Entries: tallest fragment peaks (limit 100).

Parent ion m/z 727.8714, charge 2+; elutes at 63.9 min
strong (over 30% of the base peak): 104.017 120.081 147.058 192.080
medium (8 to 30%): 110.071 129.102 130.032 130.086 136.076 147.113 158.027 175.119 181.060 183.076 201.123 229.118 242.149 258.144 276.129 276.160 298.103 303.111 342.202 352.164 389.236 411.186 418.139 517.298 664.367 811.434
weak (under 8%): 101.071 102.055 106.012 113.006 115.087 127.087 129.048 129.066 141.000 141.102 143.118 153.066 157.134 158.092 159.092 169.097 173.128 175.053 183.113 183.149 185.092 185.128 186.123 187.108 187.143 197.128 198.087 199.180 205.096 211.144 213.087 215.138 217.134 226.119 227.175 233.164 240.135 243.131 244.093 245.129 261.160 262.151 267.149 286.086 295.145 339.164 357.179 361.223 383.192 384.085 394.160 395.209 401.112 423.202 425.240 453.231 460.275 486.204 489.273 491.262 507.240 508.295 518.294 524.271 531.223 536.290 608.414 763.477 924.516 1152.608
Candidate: C(pam)QDLLFFGALEK
Assignment confidence: moderate, 75%
Competing matches: none of these - very weak, 25%
Peak annotations: 101.071 -> imm(Q), 102.055 -> imm(E), 120.081 -> imm(F), 129.102 -> y1-H2O, 130.086 -> y1-NH3, 147.058 -> a1, 147.113 -> y1, 242.149 -> int GAL, 258.144 -> y2-H2O, 286.086 -> b2-NH3, 303.111 -> b2, 342.202 -> int DLL, 352.164 -> int FFG, 357.179 -> int QDL, 389.236 -> y3, 401.112 -> b3-NH3, 418.139 -> b3, 423.202 -> int FFGA, 460.275 -> y4, 489.273 -> int DLLF, 517.298 -> y5, 531.223 -> b4, 664.367 -> y6, 811.434 -> y7, 924.516 -> y8

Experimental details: Proteins were proteolysed with trypsin. Fragment ions were generated by HCD.